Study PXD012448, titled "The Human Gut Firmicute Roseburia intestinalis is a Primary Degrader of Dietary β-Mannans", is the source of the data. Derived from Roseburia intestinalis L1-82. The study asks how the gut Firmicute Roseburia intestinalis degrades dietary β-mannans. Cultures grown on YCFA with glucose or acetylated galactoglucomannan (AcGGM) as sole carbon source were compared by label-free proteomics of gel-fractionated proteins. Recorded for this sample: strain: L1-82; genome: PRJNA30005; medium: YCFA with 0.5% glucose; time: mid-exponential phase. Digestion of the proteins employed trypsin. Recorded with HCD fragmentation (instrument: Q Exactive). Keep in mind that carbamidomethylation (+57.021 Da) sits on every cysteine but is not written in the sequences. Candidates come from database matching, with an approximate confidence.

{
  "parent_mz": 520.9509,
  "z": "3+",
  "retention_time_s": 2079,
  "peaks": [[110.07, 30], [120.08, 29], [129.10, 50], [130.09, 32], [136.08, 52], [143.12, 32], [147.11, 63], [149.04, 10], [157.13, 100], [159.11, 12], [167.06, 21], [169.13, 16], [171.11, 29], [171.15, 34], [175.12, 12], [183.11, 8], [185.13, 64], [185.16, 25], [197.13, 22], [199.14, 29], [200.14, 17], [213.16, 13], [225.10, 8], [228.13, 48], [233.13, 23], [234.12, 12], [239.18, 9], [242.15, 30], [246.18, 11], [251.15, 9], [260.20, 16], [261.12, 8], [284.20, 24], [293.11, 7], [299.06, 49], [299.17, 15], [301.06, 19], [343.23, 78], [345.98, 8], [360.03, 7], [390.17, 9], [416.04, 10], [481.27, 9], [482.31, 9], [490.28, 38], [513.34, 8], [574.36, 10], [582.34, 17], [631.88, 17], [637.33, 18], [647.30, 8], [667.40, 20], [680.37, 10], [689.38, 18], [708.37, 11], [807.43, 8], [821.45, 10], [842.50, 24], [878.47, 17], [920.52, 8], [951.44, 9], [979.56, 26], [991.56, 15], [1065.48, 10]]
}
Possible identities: {"ALVVLNDM(ox)DTNVIK": "99%"}
Formula: C67H117N17O23S | Monoisotopic mass: 1559.8229 Da | Bonds covered: 8 of 13 | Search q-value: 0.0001 | Protein match: Large ribosomal subunit protein uL4 (rplD, C7GD04) | Measured neutral mass: 1559.831 Da | Order not shown by the fragments: A1-L2, V4-L5, D7-M8, T10-V12
What each peak is: 129.10 [y1-H2O], 130.09 [y1-NH3], 147.11 [y1], 157.13 [a2], 185.13 [b2], 260.20 [y2], 284.20 [b3], 574.36 [y5], 689.38 [y6], 951.44 [y8], 1065.48 [y9]
Apparently also in the isolation window: GGIAVAIHSELGIPVK [z=3] - 228.13 [b3], 246.18 [y2], 299.17 [b4], 343.23 [y3], 513.34 [y5], 842.50 [y8], 979.56 [y9]